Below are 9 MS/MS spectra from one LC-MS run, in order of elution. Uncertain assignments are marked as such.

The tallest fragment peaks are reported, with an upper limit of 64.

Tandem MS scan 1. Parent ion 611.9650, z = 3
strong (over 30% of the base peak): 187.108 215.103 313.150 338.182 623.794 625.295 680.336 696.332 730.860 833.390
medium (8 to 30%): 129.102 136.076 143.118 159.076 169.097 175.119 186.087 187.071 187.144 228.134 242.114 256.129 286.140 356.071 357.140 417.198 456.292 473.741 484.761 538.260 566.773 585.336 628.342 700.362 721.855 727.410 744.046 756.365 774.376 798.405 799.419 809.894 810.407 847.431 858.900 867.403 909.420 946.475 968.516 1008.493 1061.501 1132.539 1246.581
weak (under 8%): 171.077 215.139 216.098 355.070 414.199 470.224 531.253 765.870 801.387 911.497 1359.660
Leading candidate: VDASTLNADLHASAEYR via the M+1 peak
Match confidence: 99%
Lower-ranked matches: none
Labelled peaks:
mz,ion
136.076,imm(Y)
159.076,int AS
175.119,y(1)+
186.087,int NA
187.071,int DA
187.108,a(2)+
187.144,int TL-CO
215.103,b(2)+
215.139,int TL
228.134,int LN
286.140,b(3)+
313.150,y(5)++
338.182,y(2)+
414.199,int LNAD
417.198,y(7)++
473.741,y(8)++
531.253,y(9)++
538.260,y(4)+
566.773,y(10)++
623.794,y(11)++
625.295,y(5)+
680.336,y(12)++
696.332,y(6)+
721.855,y(13)-H2O++
730.860,y(13)++
765.870,y(14)-NH3++
774.376,y(14)++
801.387,y(15)-NH3++
809.894,y(15)++
833.390,y(7)+
858.900,y(16)-NH3++
867.403,y(16)++
946.475,y(8)+
1061.501,y(9)+
1132.539,y(10)+
1246.581,y(11)+
1359.660,y(12)+

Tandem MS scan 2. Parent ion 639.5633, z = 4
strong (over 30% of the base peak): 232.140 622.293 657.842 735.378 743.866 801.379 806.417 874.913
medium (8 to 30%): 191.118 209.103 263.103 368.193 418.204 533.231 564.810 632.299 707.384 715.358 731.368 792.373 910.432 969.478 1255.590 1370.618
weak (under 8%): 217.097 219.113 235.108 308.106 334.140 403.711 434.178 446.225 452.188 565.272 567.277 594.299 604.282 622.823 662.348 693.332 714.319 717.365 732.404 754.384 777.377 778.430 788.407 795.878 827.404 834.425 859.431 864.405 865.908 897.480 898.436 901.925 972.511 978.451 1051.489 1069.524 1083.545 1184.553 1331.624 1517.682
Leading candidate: AHGADLGLAFDGDADRLQVVDADGR via the M+1 peak
Match confidence: 99%
Lower-ranked matches: none
Labelled peaks:
mz,ion
191.118,int AF-CO
209.103,b(2)+
219.113,int AF
232.140,y(2)+
235.108,int FD-CO
263.103,int FD
334.140,int AFD
368.193,b(8)++
403.711,b(9)++
418.204,y(4)+
434.178,b(5)-H2O+
452.188,b(5)+
533.231,y(5)+
564.810,y(10)++
565.272,b(6)+
594.299,a(7)+
604.282,b(7)-H2O+
622.293,b(7)+
632.299,y(6)+
657.842,y(12)++
707.384,a(8)+
715.358,y(13)++
717.365,b(8)-H2O+
731.368,y(7)+
735.378,b(8)+
743.866,y(14)++
788.407,b(9)-H2O+
792.373,y(15)-H2O++
801.379,y(15)++
806.417,b(9)+
859.431,y(8)+
865.908,y(16)-H2O++
874.913,y(16)++
901.925,y(17)-NH3++
910.432,y(17)++
972.511,y(9)+

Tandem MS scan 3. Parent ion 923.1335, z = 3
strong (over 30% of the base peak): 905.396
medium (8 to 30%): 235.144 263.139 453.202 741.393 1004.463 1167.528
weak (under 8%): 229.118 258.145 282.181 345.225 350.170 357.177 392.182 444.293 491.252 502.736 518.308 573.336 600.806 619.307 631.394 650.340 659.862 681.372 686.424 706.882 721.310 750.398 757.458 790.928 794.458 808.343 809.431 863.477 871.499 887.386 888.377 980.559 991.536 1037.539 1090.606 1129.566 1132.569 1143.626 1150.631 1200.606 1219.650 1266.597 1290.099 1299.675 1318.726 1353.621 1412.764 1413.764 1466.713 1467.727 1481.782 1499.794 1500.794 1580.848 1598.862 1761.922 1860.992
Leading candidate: YVEVQYPHLAVISVYVPSGSSGEER via the M+2 peak
Match confidence: 99%
Lower-ranked matches: none
Labelled peaks:
mz,ion
229.118,int VE
235.144,a(2)+
263.139,b(2)+
350.170,int SVY
357.177,int EVQ
392.182,b(3)+
453.202,y(9)++
491.252,b(4)+
502.736,y(10)++
518.308,int PHLAV
600.806,b(10)++
619.307,b(5)+
631.394,int PHLAVI
650.340,b(11)++
706.882,b(12)++
721.310,y(7)+
741.393,b(13)-H2O++
750.398,b(13)++
790.928,b(14)-H2O++
808.343,y(8)+
887.386,y(9)-H2O+
888.377,y(9)-NH3+
905.396,y(9)+
1004.463,y(10)+
1129.566,b(9)+
1167.528,y(11)+
1200.606,b(10)+
1266.597,y(12)+
1299.675,b(11)+
1353.621,y(13)+
1412.764,b(12)+
1413.764,b(12)+ iso1
1466.713,y(14)+
1467.727,y(14)+ iso1
1481.782,b(13)-H2O+
1499.794,b(13)+
1500.794,b(13)+ iso1
1580.848,b(14)-H2O+
1598.862,b(14)+
1761.922,b(15)+
1860.992,b(16)+

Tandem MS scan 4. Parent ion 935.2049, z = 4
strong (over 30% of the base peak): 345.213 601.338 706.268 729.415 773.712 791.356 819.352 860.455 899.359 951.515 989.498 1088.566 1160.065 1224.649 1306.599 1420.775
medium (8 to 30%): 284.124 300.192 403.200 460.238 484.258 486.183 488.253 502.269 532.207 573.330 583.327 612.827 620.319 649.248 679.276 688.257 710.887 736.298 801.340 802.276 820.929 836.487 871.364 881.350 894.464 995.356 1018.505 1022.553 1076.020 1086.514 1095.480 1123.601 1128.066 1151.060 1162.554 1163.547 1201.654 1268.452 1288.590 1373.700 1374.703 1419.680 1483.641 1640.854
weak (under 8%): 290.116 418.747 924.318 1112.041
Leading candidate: VVTMGIPSN(deam)GEYGIPADTM(ox)FGYPVTTAN(deam)GKYEIVK
Match confidence: 80%
Lower-ranked matches: none of these - 20%
Labelled peaks:
mz,ion
284.124,int PAD
290.116,int TMG
300.192,b(3)+
403.200,int TMGI
418.747,y(7)++
486.183,int PSN(deam)GE
488.253,b(5)+
532.207,int PADTM(ox)
583.327,b(6)-H2O+
601.338,b(6)+
612.827,y(11)++
649.248,int PSN(deam)GEY
679.276,int PADTM(ox)F
710.887,y(13)++
773.712,y(21)+++
820.929,y(15)++
836.487,y(7)+
894.464,y(16)++
951.515,y(8)+
1018.505,y(18)++
1022.553,y(9)+
1076.020,y(19)++
1086.514,b(11)+
1123.601,y(10)+
1128.066,y(21)-CH4SO++
1151.060,y(21)-H2O++
1160.065,y(21)++
1224.649,y(11)+
1288.590,b(13)-H2O+
1306.599,b(13)+
1419.680,b(14)+
1420.775,y(13)+
1640.854,y(15)+

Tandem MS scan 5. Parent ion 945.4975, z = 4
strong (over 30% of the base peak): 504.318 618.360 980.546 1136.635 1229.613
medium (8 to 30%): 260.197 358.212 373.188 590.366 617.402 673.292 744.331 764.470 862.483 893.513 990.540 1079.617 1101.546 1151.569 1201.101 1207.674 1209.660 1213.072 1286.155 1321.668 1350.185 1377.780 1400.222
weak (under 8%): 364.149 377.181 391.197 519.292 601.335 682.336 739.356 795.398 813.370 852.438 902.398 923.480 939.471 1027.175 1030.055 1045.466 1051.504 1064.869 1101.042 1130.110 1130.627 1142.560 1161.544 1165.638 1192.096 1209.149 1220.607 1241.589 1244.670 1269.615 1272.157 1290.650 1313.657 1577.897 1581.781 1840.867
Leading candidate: KINYVPFQGGGEASASIMGGHVTVGIAGVSEFLPFIK via the M+1 peak
Match confidence: 99%
Lower-ranked matches: none
Labelled peaks:
mz,ion
260.197,y(2)+
358.212,b(6)++
364.149,int SEF
373.188,int PFQ
377.181,int NYV
391.197,int INY
504.318,y(4)+
519.292,b(4)+
590.366,a(5)+
601.335,b(5)-NH3+
617.402,y(5)+
618.360,b(5)+
764.470,y(6)+
862.483,b(7)+
893.513,y(7)+
980.546,y(8)+
990.540,b(8)+
1030.055,y(20)++
1051.504,b(21)++
1079.617,y(9)+
1101.042,b(22)++
1101.546,b(22)++ iso1
1130.110,y(22)++
1136.635,y(10)+
1142.560,b(23)-H2O++
1151.569,b(23)++
1165.638,y(23)++
1192.096,b(24)-H2O++
1201.101,b(24)++
1207.674,y(11)+
1209.149,y(24)++
1209.660,y(24)++ iso1
1220.607,b(25)-H2O++
1229.613,b(25)++
1244.670,y(25)++
1286.155,b(26)++
1290.650,b(12)+
1321.668,b(27)++
1350.185,b(28)++
1377.780,y(13)+
1577.897,y(15)+

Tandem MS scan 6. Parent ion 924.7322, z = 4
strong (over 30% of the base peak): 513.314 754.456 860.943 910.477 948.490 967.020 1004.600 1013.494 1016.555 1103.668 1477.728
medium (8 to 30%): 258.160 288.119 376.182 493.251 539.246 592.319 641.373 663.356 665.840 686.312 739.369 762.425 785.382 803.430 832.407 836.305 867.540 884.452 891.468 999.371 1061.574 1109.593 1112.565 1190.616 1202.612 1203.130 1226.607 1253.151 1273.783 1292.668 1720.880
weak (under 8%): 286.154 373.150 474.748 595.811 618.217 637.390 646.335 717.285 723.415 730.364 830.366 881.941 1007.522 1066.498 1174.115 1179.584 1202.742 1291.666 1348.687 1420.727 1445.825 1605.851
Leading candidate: GAGGHIVAVEGLETGEWVLVDC(cam)GDAVVHILQPQLR via the M+1 peak
Match confidence: 99%
Lower-ranked matches: none
Labelled peaks:
mz,ion
258.160,int WV-CO
286.154,int WV
288.119,int ETG
373.150,int GEW
474.748,b(11)++
493.251,b(6)+
513.314,y(4)+
592.319,b(7)+
595.811,b(13)++
637.390,y(11)++
641.373,y(5)+
646.335,b(14)++
663.356,b(8)+
665.840,b(15)-H2O++
723.415,y(13)++
730.364,b(16)-H2O++
739.369,b(16)++
754.456,y(6)+
762.425,b(9)+
803.430,y(14)++
832.407,b(17)++
860.943,y(15)++
867.540,y(7)+
881.941,b(18)++
891.468,b(10)+
910.477,y(16)++
948.490,b(11)+
967.020,y(17)++
1004.600,y(8)+
1016.555,y(18)++
1061.574,b(12)+
1103.668,y(9)+
1109.593,y(19)++
1174.115,y(20)++
1190.616,b(13)+
1202.742,y(10)+
1253.151,y(22)++
1273.783,y(11)+
1291.666,b(14)+
1292.668,b(14)+ iso1
1348.687,b(15)+
1445.825,y(13)+
1477.728,b(16)+
1605.851,y(14)+
1720.880,y(15)+

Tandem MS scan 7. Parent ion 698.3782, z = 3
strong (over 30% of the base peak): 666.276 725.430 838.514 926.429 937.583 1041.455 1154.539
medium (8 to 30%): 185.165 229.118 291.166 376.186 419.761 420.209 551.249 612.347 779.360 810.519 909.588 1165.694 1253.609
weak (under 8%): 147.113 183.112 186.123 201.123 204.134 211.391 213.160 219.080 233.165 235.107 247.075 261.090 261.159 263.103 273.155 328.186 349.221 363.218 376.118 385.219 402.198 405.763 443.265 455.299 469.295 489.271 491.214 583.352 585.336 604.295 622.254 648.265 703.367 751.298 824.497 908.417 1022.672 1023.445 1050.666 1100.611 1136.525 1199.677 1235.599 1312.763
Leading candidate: LRDLGGLIVIDFIDMESGK via the M+2 peak
Match confidence: 99%
Lower-ranked matches: none
Labelled peaks:
mz,ion
147.113,y(1)+
185.165,int IV-CO
186.123,y(2)-H2O+
201.123,int DL-CO
204.134,y(2)+
213.160,int IV
219.080,int DM-CO
229.118,int DL
233.165,int FI-CO
235.107,int DF-CO
247.075,int DM
261.090,int ME
261.159,int FI
263.103,int DF
273.155,y(3)-H2O+
291.166,y(3)+
328.186,int VID
363.218,b(7)++
376.118,int DME
376.186,int IDF
385.219,b(3)+
402.198,y(4)-H2O+
419.761,b(8)++
420.209,y(4)+
469.295,b(9)++
489.271,int IDFI
491.214,int DFID
551.249,y(5)+
583.352,b(11)++
612.347,b(6)+
648.265,y(6)-H2O+
666.276,y(6)+
725.430,b(7)+
779.360,y(7)+
810.519,a(8)+
838.514,b(8)+
908.417,y(8)-H2O+
909.588,a(9)+
926.429,y(8)+
937.583,b(9)+
1022.672,a(10)+
1023.445,y(9)-H2O+
1041.455,y(9)+
1050.666,b(10)+
1136.525,y(10)-H2O+
1154.539,y(10)+
1165.694,b(11)+
1235.599,y(11)-H2O+
1253.609,y(11)+
1312.763,b(12)+

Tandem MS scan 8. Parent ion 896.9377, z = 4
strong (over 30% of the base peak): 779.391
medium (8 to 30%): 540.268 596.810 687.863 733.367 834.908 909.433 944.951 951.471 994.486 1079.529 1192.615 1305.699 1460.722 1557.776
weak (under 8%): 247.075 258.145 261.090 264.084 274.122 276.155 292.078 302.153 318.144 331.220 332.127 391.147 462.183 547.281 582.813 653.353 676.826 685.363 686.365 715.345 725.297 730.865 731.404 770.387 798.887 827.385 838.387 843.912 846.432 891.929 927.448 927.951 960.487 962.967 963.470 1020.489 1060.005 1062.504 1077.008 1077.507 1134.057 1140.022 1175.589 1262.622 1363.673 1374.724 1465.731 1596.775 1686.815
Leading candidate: DMVQNHLLQLLC(cam)MVAMEPPTSLSEDAIRDEK via the M+1 peak
Match confidence: 99%
Lower-ranked matches: none
Labelled peaks:
mz,ion
247.075,b(2)+
258.145,y(2)-H2O+
261.090,int ME
264.084,int C(cam)M-CO
274.122,int LC(cam)
276.155,y(2)+
292.078,int C(cam)M
302.153,int MVA
318.144,a(3)+
332.127,int AME
391.147,int C(cam)MV
462.183,int C(cam)MVA
540.268,b(9)++
547.281,y(4)+
596.810,b(10)++
653.353,b(11)++
725.297,b(6)+
730.865,y(13)++
731.404,y(6)+
733.367,b(12)++
770.387,y(14)-H2O++
779.391,y(14)++
798.887,b(13)++
834.908,y(15)-H2O++
838.387,b(7)+
843.912,y(15)++
846.432,y(7)+
909.433,y(16)++
944.951,y(17)++
951.471,b(8)+
994.486,y(18)++
1060.005,y(19)++
1062.504,y(9)+
1079.529,b(9)+
1140.022,y(20)++
1175.589,y(10)+
1192.615,b(10)+
1262.622,y(11)+
1305.699,b(11)+
1363.673,y(12)+
1460.722,y(13)+
1465.731,b(12)+
1557.776,y(14)+
1596.775,b(13)+
1686.815,y(15)+

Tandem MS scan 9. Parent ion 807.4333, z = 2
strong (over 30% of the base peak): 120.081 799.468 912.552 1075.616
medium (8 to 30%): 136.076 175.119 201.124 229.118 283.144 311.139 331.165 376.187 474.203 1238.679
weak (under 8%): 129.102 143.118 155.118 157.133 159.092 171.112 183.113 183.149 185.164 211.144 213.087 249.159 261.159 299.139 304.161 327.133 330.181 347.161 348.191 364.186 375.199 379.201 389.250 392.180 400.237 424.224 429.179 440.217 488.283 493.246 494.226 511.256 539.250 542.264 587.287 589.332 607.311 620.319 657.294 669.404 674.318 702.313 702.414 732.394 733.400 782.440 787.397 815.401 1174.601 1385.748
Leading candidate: N(deam)LFYYLPLTIAER
Match confidence: 98%
Lower-ranked matches: none
Labelled peaks:
mz,ion
120.081,imm(F)
136.076,imm(Y)
175.119,y(1)+
183.149,int LP-CO
201.124,a(2)+
211.144,int LP
229.118,b(2)+
261.159,int LF
283.144,int FY-CO
299.139,int YY-CO
304.161,y(2)+
311.139,int FY
327.133,int YY
348.191,a(3)+
375.199,y(3)+
376.187,b(3)+
400.237,y(7)++
424.224,int LFY
440.217,int YYL
474.203,int FYY
488.283,y(4)+
511.256,a(4)+
539.250,b(4)+
587.287,int LFYY
589.332,y(5)+
674.318,a(5)+
702.313,b(5)+
702.414,y(6)+
782.440,y(7)-NH3+
787.397,a(6)+
799.468,y(7)+
815.401,b(6)+
912.552,y(8)+
1075.616,y(9)+
1238.679,y(10)+
1385.748,y(11)+

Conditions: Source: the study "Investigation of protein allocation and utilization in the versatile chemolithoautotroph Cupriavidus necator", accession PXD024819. The sample comes from Cupriavidus necator H16. Conditions of this sample: strain: H16 (DSM 428); genome: GCA_000009285.2; material: whole cells; setting: chemostat steady state; medium: minimal medium, ammonium limitation (fructose carbon source); dilution rate: 0.20 per hour. Digestion protease: trypsin. Instrument: Q Exactive HF, HCD.